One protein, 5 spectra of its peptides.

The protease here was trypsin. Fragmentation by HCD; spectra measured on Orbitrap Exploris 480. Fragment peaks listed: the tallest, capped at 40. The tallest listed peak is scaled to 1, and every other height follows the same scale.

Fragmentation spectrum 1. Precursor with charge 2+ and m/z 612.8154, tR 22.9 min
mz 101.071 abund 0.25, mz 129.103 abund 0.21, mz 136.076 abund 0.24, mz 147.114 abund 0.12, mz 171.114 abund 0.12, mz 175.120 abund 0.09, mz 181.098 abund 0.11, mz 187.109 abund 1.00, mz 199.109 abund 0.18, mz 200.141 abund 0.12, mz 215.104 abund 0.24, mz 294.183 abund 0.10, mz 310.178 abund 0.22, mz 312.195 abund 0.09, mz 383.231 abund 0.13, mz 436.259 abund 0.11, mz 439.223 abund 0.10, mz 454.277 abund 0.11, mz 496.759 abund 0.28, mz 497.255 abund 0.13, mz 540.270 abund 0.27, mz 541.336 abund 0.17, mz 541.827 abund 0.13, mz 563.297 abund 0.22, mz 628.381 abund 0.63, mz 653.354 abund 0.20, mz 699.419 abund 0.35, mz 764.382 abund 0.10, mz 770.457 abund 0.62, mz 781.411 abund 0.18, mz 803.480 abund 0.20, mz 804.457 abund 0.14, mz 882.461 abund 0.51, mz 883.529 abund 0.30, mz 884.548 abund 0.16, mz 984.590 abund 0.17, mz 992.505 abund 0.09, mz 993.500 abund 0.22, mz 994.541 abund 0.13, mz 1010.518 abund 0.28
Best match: DVQTQLTEYK
Estimated probability: 99%
Fragment ions:
- y1, 147.114
- y2, 310.178
- y3, 439.223
- y4, 540.270
- y5, 653.354
- y6, 781.411
- y7, 882.461
- y8, 1010.518
- b2, 215.104
- y1-H2O, 129.103
- y6-NH3, 764.382
- y8-H2O, 992.505
- y8-NH3, 993.500
- y8-H2O++, 496.759
- y8-NH3++, 497.255
- a2, 187.109
- Q immonium, 101.071
- Y immonium, 136.076
Another precursor seems to contribute: AAPTLAAPTVVGR (2+), giving y1 175.120, y6 628.381, y7 699.419, y8 770.457, y10 984.590

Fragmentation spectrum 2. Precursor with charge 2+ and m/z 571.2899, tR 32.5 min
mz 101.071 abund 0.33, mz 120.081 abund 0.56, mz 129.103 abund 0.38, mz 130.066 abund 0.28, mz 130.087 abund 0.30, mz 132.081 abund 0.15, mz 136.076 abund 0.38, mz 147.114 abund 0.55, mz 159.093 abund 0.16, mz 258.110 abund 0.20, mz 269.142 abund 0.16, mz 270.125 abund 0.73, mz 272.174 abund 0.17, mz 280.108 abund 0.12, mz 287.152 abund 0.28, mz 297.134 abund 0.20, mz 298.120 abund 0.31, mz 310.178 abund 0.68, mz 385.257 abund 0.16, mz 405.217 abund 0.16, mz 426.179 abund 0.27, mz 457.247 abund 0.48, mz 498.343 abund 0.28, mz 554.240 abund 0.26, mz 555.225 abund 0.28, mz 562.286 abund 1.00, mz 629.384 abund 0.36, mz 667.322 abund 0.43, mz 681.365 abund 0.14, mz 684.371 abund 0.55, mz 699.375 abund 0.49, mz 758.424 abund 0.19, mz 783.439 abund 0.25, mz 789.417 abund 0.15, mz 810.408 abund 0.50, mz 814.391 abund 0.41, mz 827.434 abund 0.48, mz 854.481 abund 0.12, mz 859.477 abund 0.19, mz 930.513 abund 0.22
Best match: QWQELFYK
Estimated probability: 99%
Fragment ions:
- y1, 147.114
- y2, 310.178
- y3, 457.247
- y5, 699.375
- y6, 827.434
- y1-H2O, 129.103
- y1-NH3, 130.087
- y5-H2O, 681.365
- y6-NH3, 810.408
- y6-H2O++, 405.217
- b2-H2O, 297.134
- b2-NH3, 298.120
- b3-NH3, 426.179
- b4-H2O, 554.240
- b4-NH3, 555.225
- b5-H2O, 667.322
- b6-H2O, 814.391
- a1, 101.071
- a2, 287.152
- p-H2O++, 562.286
- int(QE), 258.110
- F immonium, 120.081
- Y immonium, 136.076
- W immonium, 159.093
Another precursor seems to contribute: RIGEDIVATEMILPR (3+), giving y2 272.174, y3 385.257, y4 498.343, y5 629.384, b6 684.371, y6 758.424, b7 783.439, b8 854.481, y7 859.477, y8 930.513

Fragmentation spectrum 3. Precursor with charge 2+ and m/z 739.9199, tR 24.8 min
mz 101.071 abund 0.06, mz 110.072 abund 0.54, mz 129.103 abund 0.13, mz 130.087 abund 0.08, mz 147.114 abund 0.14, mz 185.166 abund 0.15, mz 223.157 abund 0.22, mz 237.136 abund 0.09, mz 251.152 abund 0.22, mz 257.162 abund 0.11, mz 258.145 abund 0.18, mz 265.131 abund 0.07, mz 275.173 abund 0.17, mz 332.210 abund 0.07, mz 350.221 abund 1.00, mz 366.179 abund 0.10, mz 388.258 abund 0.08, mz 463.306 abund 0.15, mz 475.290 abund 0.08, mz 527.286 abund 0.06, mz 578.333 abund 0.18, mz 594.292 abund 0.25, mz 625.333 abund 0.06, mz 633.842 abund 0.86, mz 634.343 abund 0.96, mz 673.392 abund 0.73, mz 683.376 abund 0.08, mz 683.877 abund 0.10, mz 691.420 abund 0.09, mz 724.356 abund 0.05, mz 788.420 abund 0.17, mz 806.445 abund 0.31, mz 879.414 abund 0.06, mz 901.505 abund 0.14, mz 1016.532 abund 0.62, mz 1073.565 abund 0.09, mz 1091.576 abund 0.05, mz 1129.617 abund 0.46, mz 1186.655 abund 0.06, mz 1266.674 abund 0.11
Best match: IVHIDIDPTSIQK
Estimated probability: 99%
Fragment ions:
- y1, 147.114
- y2, 275.173
- y3, 388.258
- y4, 475.290
- y6, 673.392
- y7, 788.420
- y8, 901.505
- y9, 1016.532
- y10, 1129.617
- y11, 1266.674
- y11++, 633.842
- y12++, 683.376
- b3, 350.221
- b4, 463.306
- b5, 578.333
- b6, 691.420
- b7, 806.445
- b10, 1091.576
- y1-H2O, 129.103
- y1-NH3, 130.087
- y2-H2O, 257.162
- y2-NH3, 258.145
- y11-NH3++, 625.333
- b3-H2O, 332.210
- b10-H2O, 1073.565
- b11-H2O, 1186.655
- a2, 185.166
- int(HI-CO), 223.157
- int(VH), 237.136
- int(HI), 251.152
- int(HID), 366.179
- int(PTSIQ), 527.286
- Q immonium, 101.071
- H immonium, 110.072
- y11++ isotope, 634.343
- y12++ isotope, 683.877

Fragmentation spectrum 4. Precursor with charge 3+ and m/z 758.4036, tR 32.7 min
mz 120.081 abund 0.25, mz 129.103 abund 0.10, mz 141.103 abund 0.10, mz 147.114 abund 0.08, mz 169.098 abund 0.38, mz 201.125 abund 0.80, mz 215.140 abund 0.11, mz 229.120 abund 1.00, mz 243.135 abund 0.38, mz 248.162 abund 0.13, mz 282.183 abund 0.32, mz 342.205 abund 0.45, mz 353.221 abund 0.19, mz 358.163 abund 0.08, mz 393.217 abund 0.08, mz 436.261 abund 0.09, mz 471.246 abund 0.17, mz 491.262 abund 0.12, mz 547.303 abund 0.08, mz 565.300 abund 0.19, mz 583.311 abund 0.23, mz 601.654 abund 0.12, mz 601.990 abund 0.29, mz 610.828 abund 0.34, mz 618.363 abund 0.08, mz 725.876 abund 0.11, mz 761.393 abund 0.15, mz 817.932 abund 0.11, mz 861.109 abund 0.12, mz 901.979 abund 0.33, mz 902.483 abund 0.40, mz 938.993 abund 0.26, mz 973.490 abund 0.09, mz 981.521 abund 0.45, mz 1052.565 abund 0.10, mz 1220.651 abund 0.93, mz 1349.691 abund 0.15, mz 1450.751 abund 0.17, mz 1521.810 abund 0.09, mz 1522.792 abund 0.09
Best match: DILEPALATEPAAPHEAWITK
Estimated probability: 99%
Fragment ions:
- y1, 147.114
- y2, 248.162
- y5, 618.363
- y8, 981.521
- y8++, 491.262
- y9, 1052.565
- y11, 1220.651
- y11++, 610.828
- y12, 1349.691
- y13, 1450.751
- y13++, 725.876
- y14++, 761.393
- y15++, 817.932
- y17++, 901.979
- b2, 229.120
- b3, 342.205
- b4, 471.246
- y1-H2O, 129.103
- a2, 201.125
- int(PA-CO), 141.103
- int(PA), 169.098
- int(IT), 215.140
- int(LE), 243.135
- int(PAL), 282.183
- int(PALA), 353.221
- int(PALATE), 583.311
- y17++ isotope, 902.483

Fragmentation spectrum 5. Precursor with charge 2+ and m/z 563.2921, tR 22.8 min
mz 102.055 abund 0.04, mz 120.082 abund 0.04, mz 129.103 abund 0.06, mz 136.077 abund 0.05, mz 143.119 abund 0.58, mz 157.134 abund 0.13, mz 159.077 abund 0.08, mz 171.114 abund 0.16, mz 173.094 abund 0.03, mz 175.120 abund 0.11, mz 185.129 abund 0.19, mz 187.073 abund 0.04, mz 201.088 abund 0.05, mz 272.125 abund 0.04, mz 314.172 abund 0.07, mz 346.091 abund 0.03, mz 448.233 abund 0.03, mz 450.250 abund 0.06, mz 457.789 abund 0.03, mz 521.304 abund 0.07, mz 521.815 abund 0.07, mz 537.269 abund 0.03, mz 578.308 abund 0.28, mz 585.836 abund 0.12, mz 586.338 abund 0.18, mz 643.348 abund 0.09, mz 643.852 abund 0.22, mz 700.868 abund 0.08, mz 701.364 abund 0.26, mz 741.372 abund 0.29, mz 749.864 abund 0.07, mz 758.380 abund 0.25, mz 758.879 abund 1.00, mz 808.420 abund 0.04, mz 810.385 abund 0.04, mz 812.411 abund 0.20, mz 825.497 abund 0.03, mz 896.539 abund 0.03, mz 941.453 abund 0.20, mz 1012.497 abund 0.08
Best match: LAEAYGAAGFR
Estimated probability: 99%
Fragment ions:
- y1, 175.120
- y4, 450.250
- y6, 578.308
- y7, 741.372
- y8, 812.411
- y9, 941.453
- y10, 1012.497
- b2, 185.129
- b3, 314.172
- a2, 157.134
- int(AEA), 272.125
- E immonium, 102.055
- F immonium, 120.082
- Y immonium, 136.077

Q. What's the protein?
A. Acetolactate synthase (ilvB, A0A4P6HKF5, Solidesulfovibrio carbinolicus).

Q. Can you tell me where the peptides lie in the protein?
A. DVQTQLTEYK (162-171), IVHIDIDPTSIQK (296-308), DILEPALATEPAAPHEAWITK (329-349), QWQELFYK (479-486), LAEAYGAAGFR (503-513).

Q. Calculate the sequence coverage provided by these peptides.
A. 11% of the protein: 63 of 562 residues.